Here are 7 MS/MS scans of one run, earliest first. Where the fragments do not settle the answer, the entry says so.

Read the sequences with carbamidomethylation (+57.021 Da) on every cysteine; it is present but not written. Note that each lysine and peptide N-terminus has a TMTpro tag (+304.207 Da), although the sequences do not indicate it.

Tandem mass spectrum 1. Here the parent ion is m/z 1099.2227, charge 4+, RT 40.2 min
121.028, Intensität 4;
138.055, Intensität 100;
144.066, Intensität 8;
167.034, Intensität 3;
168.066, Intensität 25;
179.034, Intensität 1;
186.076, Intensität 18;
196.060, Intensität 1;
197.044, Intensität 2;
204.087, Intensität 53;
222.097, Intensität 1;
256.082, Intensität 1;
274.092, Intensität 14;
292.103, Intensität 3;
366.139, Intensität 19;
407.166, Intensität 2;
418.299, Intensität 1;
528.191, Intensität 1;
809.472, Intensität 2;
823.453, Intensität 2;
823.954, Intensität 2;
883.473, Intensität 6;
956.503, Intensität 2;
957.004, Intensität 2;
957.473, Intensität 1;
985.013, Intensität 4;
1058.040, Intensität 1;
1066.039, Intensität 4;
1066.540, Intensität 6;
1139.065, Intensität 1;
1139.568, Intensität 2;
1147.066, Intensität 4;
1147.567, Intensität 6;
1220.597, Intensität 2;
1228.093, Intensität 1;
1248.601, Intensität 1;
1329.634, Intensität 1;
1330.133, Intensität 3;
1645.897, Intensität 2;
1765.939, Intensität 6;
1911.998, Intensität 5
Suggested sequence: LYLDHNN[+2831.0259]LTR (confidence 90%)
Matched intensity: 90%
Assigned peaks:
- 138.055: HexNAc fragment oxonium
- 144.066: HexNAc fragment oxonium
- 168.066: HexNAc-2H2O oxonium
- 186.076: HexNAc-H2O oxonium
- 204.087: HexNAc oxonium
- 274.092: NeuAc-H2O oxonium
- 292.103: NeuAc oxonium
- 366.139: HexHexNAc oxonium
- 418.299: b1
- 528.191: Hex2HexNAc oxonium
- 809.472: b4
- 883.473: Y1++
- 956.503: Y1+Fuc++
- 957.004: Y1+Fuc++ iso1
- 985.013: Y2++
- 1058.040: Y2+Fuc++
- 1066.039: Y3++
- 1066.540: Y3++ iso1
- 1147.066: Y4++
- 1147.567: Y4++ iso1
- 1228.093: Y5++
- 1765.939: Y1
- 1911.998: Y1+Fuc

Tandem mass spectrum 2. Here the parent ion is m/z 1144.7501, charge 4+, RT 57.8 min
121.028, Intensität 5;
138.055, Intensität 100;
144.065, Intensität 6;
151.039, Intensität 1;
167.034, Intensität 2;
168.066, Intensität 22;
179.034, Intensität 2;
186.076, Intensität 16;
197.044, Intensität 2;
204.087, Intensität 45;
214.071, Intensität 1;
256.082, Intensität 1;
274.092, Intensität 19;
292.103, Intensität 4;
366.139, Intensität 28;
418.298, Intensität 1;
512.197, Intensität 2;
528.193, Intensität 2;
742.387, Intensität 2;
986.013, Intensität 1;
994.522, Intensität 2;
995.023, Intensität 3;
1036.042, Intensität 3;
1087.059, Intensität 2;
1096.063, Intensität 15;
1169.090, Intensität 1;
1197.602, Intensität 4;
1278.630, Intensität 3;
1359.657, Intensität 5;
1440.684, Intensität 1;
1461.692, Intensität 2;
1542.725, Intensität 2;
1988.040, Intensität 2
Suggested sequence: not identified

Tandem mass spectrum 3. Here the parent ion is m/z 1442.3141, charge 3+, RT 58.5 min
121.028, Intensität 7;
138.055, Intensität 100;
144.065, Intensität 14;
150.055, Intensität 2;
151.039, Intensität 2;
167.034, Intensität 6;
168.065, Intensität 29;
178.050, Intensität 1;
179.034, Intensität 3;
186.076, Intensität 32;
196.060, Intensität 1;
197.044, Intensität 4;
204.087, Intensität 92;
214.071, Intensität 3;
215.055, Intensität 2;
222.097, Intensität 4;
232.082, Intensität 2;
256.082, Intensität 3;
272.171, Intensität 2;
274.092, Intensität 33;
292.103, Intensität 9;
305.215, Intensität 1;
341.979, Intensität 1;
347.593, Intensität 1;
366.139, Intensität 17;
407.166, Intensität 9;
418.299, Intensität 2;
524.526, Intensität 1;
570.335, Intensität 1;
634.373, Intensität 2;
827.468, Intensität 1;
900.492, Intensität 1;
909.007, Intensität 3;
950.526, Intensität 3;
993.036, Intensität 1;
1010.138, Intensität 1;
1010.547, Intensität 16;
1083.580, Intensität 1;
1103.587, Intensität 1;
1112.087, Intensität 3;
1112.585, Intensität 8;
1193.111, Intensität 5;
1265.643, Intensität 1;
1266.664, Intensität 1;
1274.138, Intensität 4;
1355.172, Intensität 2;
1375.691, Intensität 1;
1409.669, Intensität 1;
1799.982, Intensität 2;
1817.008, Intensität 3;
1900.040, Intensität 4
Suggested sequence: ITDIEN[+2506.9202]GSLANIPR as its M+1 isotope (confidence 90%)
Matched intensity: 84%
Assigned peaks:
- 138.055: HexNAc fragment oxonium
- 144.065: HexNAc fragment oxonium
- 168.065: HexNAc-2H2O oxonium
- 186.076: HexNAc-H2O oxonium
- 204.087: HexNAc oxonium
- 272.171: y2
- 274.092: NeuAc-H2O oxonium
- 292.103: NeuAc oxonium
- 305.215: intact tag
- 366.139: HexHexNAc oxonium
- 418.299: b1
- 570.335: y5
- 634.373: b3
- 827.468: y8
- 909.007: Y0++
- 1010.547: Y1++
- 1083.580: Y1+Fuc++
- 1112.087: Y2++
- 1112.585: Y2++ iso1
- 1193.111: Y3++
- 1274.138: Y4++
- 1355.172: Y5++
- 1817.008: Y0

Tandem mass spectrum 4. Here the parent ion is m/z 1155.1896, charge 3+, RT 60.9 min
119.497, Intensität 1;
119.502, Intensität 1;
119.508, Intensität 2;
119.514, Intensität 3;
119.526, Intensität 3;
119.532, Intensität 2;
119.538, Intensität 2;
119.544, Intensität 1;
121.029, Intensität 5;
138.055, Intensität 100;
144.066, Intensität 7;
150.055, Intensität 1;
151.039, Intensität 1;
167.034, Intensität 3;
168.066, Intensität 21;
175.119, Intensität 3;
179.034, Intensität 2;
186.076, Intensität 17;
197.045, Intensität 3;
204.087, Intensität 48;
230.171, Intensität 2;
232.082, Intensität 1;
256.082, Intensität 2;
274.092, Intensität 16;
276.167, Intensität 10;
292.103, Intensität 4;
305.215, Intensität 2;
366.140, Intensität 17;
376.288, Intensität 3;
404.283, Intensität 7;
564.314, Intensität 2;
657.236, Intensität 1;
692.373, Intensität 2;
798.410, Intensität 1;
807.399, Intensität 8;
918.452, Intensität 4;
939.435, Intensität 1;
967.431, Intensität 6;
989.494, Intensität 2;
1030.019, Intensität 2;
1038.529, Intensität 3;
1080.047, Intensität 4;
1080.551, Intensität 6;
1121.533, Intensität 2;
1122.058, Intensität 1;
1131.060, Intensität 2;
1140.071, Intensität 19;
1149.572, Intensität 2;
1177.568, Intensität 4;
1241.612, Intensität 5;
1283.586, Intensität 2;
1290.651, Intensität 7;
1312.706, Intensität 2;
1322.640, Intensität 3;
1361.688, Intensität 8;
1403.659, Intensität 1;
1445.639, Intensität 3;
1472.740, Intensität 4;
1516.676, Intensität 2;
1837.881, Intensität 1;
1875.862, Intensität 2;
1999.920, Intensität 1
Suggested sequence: VCQDCPLLAPLN[+1386.4920]DTR as its M+1 isotope (confidence 90%)
Matched intensity: 81%
Assigned peaks:
- 138.055: HexNAc fragment oxonium
- 144.066: HexNAc fragment oxonium
- 168.066: HexNAc-2H2O oxonium
- 175.119: y1
- 186.076: HexNAc-H2O oxonium
- 204.087: HexNAc oxonium
- 274.092: NeuAc-H2O oxonium
- 276.167: y2
- 292.103: NeuAc oxonium
- 305.215: intact tag
- 366.140: HexHexNAc oxonium
- 376.288: a1
- 404.283: b1
- 564.314: b2
- 657.236: HexHexNAcNeuAc oxonium
- 692.373: b3
- 807.399: b4
- 939.435: a5
- 967.431: b5
- 1038.529: Y0++
- 1140.071: Y1++
- 1149.572: a7
- 1177.568: b7
- 1241.612: Y2++
- 1290.651: b8
- 1322.640: Y3++
- 1361.688: b9
- 1403.659: Y4++

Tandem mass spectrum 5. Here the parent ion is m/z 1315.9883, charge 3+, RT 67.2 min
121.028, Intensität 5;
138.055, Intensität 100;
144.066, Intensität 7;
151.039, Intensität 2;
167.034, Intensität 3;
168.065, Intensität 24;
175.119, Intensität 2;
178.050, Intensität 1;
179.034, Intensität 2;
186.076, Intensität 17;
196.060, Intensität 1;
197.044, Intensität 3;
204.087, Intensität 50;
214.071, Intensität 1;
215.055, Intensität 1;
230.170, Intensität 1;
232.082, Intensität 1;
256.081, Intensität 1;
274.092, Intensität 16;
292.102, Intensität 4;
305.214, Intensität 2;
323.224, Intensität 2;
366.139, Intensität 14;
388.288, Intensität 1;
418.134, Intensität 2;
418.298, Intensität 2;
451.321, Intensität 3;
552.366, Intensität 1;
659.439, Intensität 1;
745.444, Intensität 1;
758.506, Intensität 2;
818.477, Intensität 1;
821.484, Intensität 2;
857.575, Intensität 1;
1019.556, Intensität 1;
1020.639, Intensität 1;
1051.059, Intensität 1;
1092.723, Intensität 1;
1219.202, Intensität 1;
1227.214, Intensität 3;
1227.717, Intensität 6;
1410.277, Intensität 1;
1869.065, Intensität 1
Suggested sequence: unidentified

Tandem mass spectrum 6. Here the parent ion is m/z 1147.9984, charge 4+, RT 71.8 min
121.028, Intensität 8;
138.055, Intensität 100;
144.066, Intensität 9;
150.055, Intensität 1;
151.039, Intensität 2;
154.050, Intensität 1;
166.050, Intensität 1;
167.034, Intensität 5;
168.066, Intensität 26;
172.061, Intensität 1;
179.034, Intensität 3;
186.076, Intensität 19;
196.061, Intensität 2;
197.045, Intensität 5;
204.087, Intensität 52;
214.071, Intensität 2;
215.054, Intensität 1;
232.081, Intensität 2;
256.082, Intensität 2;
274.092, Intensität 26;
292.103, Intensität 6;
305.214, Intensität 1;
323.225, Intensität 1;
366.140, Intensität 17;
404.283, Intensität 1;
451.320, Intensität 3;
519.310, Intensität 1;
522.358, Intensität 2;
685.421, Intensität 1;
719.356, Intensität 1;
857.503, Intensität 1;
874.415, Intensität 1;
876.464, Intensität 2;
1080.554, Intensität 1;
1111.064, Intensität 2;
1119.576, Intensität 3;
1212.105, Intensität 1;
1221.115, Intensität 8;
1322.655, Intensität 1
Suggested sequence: none found

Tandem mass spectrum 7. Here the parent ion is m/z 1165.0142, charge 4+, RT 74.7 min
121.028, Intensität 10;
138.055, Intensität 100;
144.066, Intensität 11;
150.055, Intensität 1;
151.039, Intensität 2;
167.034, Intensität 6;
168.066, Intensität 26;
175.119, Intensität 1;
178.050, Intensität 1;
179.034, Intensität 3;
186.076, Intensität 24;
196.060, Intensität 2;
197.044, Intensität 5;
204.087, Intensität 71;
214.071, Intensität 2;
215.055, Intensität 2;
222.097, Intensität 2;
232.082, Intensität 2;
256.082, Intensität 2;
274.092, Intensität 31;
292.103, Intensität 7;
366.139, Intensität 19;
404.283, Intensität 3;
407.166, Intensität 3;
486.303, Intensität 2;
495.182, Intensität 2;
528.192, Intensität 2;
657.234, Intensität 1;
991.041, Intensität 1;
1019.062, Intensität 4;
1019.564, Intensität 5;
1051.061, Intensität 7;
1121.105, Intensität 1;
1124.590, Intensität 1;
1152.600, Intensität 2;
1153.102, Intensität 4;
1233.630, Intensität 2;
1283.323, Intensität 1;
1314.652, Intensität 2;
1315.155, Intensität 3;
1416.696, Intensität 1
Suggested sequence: M[+15.9949]IENGSLSFLPTLR, glycosylated (about 2758 Da of glycan, composition uncertain), taking the precursor as the M+1 isotope peak (confidence 90%)
Assigned peaks:
- 138.055: HexNAc fragment oxonium
- 144.066: HexNAc fragment oxonium
- 168.066: HexNAc-2H2O oxonium
- 175.119: y1
- 186.076: HexNAc-H2O oxonium
- 204.087: HexNAc oxonium
- 274.092: NeuAc-H2O oxonium
- 292.103: NeuAc oxonium
- 366.139: HexHexNAc oxonium
- 486.303: y4
- 528.192: Hex2HexNAc oxonium
- 657.234: HexHexNAcNeuAc oxonium
- 1051.061: Y1++
- 1124.590: a8
- 1152.600: b8
- 1233.630: Y3++
- 1314.652: Y4++
- 1315.155: Y4++ iso1

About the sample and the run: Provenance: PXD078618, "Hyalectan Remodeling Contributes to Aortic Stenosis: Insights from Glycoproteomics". Species sampled: Homo sapiens. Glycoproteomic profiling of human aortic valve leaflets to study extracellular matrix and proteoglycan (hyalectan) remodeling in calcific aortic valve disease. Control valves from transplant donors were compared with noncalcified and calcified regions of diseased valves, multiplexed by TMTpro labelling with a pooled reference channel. Guanidine HCl extracts of valve leaflets; reduction, alkylation, trypsin/LysC digestion, C18 cleanup, TMTpro 16plex labelling, HILIC-Z glycopeptide enrichment into 16 fractions; nanoLC C18 on Orbitrap Ascend with HCD-alt-EThcD. Conditions of this sample: material: aortic valve leaflet; extract: guanidine HCl extract, glycopeptide enriched (HILIC-Z); multiplexed groups: control valve, noncalcified and calcified regions of diseased valve, pooled reference. The peptides come from proteins digested with trypsin. Fragment spectra were generated by HCD and measured on Orbitrap Ascend.